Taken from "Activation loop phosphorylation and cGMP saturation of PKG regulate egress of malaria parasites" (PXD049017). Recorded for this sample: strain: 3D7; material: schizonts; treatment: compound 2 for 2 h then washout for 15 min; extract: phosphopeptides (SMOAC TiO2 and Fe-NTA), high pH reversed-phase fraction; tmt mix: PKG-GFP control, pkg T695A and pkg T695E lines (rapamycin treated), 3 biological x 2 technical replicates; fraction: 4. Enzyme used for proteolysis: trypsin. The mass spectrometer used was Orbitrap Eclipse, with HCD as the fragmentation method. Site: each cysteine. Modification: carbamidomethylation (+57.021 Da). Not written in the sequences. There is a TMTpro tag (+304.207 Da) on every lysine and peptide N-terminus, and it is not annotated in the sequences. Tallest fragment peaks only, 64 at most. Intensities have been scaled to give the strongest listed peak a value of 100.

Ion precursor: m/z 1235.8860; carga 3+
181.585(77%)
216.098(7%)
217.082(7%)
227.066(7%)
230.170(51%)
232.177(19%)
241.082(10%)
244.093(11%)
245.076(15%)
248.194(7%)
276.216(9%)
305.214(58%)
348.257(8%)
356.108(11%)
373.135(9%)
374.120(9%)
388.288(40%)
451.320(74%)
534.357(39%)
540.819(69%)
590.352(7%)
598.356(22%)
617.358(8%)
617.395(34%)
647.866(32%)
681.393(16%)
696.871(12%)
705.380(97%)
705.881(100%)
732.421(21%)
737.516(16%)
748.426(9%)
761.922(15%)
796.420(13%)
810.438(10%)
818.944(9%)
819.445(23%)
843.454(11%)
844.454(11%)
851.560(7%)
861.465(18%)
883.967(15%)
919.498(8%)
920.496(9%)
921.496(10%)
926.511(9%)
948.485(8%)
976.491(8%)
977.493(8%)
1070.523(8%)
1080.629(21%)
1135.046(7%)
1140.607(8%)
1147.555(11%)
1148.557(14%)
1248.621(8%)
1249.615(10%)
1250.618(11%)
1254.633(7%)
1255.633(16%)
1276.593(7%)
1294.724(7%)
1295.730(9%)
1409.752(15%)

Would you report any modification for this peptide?
Yes, the peptide carries phosphorylation on T21 and oxidation on M22.

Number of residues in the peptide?
Length: 23 residues.

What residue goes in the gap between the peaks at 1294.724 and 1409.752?
The difference is 115.028, which corresponds to aspartate (D), residue mass 115.027.

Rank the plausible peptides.
KNNDVDDINEEEDEEGNDEDT(ph)M(ox)K (very high)

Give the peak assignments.
451.320 y1, 598.356 y2, 737.516 b1, 851.560 b2, 1080.629 b4, 540.819 b4^2, 590.352 b5^2, 1294.724 b6, 647.866 b6^2, 1409.752 b7, 705.380 b7^2, 761.922 b8^2, 818.944 b9^2, 534.357 y2-CH4SO, 681.393 y3-H3PO4, 796.420 y4-H3PO4, 696.871 b7-NH3^2, 810.438 b9-NH3^2, 356.108 internal EED-H2O, 373.135 internal NEE, 374.120 internal EED, 305.214 cleaved tag, 705.881 b7^2 iso1, 1295.730 b6 iso1

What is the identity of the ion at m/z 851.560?
m/z 851.560 is due to b2, that is, the first 2 residues (KN), charge 1+.

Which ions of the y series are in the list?
y1 and y2.

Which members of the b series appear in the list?
b1, b2, b4, b5, b6, b7, b8 and b9.

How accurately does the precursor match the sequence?
We calculate m/z 1235.8853, so the error is +0.5 ppm.